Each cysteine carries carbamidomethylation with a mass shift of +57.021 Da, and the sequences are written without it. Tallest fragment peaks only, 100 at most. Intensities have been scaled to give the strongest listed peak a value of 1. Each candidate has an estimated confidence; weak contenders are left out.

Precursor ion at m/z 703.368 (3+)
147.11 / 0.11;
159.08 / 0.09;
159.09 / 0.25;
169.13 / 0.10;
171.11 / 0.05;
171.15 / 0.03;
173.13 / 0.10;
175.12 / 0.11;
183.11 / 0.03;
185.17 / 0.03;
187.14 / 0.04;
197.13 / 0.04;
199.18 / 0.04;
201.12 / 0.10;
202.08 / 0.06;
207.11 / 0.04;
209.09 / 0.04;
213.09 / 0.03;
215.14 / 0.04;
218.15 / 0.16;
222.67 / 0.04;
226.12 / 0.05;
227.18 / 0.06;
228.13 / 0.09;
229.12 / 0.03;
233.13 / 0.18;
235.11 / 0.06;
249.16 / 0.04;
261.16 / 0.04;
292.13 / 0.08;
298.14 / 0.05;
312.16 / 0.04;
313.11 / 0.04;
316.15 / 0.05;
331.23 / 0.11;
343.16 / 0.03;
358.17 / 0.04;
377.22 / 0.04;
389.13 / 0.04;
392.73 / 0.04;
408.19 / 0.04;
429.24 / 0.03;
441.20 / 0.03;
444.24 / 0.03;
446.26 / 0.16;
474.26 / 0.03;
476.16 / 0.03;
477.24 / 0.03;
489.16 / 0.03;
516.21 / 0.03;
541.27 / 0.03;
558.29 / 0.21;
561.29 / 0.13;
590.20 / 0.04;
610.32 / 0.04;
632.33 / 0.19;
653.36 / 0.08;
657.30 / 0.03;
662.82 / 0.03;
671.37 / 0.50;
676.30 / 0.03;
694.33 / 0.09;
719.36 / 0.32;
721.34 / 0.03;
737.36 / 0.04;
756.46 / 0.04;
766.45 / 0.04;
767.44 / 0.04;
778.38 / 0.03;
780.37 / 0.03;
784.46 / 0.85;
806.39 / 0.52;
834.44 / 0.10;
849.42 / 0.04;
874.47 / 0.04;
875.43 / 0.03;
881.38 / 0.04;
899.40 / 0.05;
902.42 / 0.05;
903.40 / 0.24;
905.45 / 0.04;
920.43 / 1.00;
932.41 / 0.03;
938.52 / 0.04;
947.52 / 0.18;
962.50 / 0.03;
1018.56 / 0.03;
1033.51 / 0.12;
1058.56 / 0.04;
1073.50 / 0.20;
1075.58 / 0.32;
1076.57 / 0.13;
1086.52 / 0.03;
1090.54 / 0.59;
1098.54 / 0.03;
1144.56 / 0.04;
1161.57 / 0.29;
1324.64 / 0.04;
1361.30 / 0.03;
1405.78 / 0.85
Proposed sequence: NKDSILLYAGINSSADDIAK
Confidence in the match: almost certain
Calculated mass: 2107.0797 Da; Intensity explained: 70%; Cleavages seen: 16 of 19; Protein match: Guanine nucleotide-exchange factor SEC12 (SMACR_06448, A0A8S8ZIM4); Residues: 80-99; Measured neutral mass: 2107.082 Da; Residues the ladder does not order: N1-D3, S4-I5
Interpreted peaks: 147.11 (y1 +K), 218.15 (y2 +A), 331.23 (y3 +I), 446.26 (y4 +D), 561.29 (y5 +D), 632.33 (y6 +A), 719.36 (y7 +S), 806.39 (y8 +S), 920.43 (y9 +N), 1033.51 (y10 +I), 1090.54 (y11 +G), 1161.57 (y12 +A), 1324.64 (y13 +Y), 662.82 (y13^2), 358.17 (b3 +NKD), 558.29 (b5 +SI), 671.37 (b6 +L), 784.46 (b7 +L), 392.73 (b7^2), 947.52 (b8 +Y), 474.26 (b8^2), 1018.56 (b9 +A), 1075.58 (b10 +G), 201.12 (y2-17), 429.24 (y4-17), 902.42 (y9-18), 903.40 (y9-17), 1073.50 (y11-17), 1144.56 (y12-17), 226.12 (b2-17), 653.36 (b6-18), 766.45 (b7-18), 767.44 (b7-17), 1058.56 (b10-17), 756.46 (a7), 159.08 (internal SA), 171.11 (internal GI), 199.18 (internal IL-28), 202.08 (internal NS), 207.11 (internal YA-28), 227.18 (internal IL), 228.13 (internal IN), 229.12 (internal DI), 235.11 (internal YA), 292.13 (internal YAG), 298.14 (internal DSI-18), 316.15 (internal DSI), 389.13 (internal SADD), 444.24 (internal KDSI)

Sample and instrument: Sample organism: Sordaria macrospora. Mycelium grown 3 d in liquid BMM; anti-TagRFP-T immunoprecipitation on Protein G Dynabeads; SDS-PAGE, lanes cut into 4 pieces, tryptic in-gel digestion, C18 StageTips; nanoLC C18 94 min gradient, Q Exactive HF, top10 HCD DDA; MaxQuant LFQ. Recorded for this sample: material: mycelium; medium: biomalt maize medium (BMM), liquid; time: 3 days growth; extract: anti-TagRFP-T pulldown, in-gel tryptic digest. Protease for the digest: trypsin. Instrument | Q Exactive HF. The software merged each recognised isotope cluster into one peak at charge 1.